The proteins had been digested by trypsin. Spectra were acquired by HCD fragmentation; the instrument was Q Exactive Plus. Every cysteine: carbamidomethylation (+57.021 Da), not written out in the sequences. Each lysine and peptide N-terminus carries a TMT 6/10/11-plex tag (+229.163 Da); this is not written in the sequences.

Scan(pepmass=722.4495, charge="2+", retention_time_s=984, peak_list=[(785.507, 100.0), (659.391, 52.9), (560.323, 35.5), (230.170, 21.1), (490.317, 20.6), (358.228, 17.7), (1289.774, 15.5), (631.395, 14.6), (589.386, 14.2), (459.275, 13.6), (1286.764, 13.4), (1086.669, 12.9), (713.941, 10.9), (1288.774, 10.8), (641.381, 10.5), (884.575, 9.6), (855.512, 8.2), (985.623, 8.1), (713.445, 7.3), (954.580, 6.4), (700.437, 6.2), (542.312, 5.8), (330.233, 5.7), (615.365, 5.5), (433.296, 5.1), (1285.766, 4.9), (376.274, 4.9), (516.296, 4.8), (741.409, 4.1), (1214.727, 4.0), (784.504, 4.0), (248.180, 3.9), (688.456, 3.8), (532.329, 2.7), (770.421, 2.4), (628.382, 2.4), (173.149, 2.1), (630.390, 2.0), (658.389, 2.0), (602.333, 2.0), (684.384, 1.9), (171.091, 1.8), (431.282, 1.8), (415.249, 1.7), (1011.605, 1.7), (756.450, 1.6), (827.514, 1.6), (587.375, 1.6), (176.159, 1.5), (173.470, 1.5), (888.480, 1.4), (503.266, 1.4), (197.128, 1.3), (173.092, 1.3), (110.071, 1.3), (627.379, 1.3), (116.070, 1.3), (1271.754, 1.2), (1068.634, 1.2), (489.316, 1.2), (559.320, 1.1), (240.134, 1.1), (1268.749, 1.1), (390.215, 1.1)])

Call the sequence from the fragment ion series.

With m/z 722.4495 and charge 2+, the precursor has a neutral mass of 1442.884 Da.

y series | from C-terminus | start H2O + H+ (19.018):
y1 376.274: +357.256 = K(+229.16)
y2 433.296: +57.022 = G
y3 490.317: +57.021 = G
y4 589.386: +99.069 = V
y5 688.456: +99.070 = V
y6 785.507: +97.051 = P
y7 884.575: +99.068 = V
y8 985.623: +101.048 = T
y9 1086.669: +101.046 = T
Last y -> MH+ (whole peptide): 357.22 = Q with the terminal +229.16

Starting from a proton (1.007), the b series reads from the N-terminus:
b1 358.228: +357.221 = Q with the terminal +229.16
b2 459.275: +101.047 = T
b3 560.323: +101.048 = T
b4 659.391: +99.068 = V
b5 756.450: +97.059 = P
b6 855.512: +99.062 = V
b7 954.580: +99.068 = V
b8 1011.605: +57.025 = G
Subtracting water and the last b ion from MH+: 414.28 = a gap consistent with G + K(+229.16)

Peptide: QTTVPVVGGK | calculated mass: 1442.886 Da.

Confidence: secure
Fragment ions: 197.13 (int(VP)) | 230.17 (intact tag) | 330.23 (a1) | 358.23 (b1) | 376.27 (y1) | 431.28 (a2) | 433.30 (y2) | 459.28 (b2) | 490.32 (y3) | 532.33 (a3) | 542.31 (b3-18) | 560.32 (b3) | 589.39 (y4) | 631.40 (a4) | 641.38 (b4-18) | 659.39 (b4) | 688.46 (y5) | 713.45 (precursor-18^2) | 713.94 (precursor-17^2) | 756.45 (b5) | 785.51 (y6) | 827.51 (a6) | 855.51 (b6) | 884.58 (y7) | 954.58 (b7) | 985.62 (y8) | 1011.61 (b8) | 1086.67 (y9)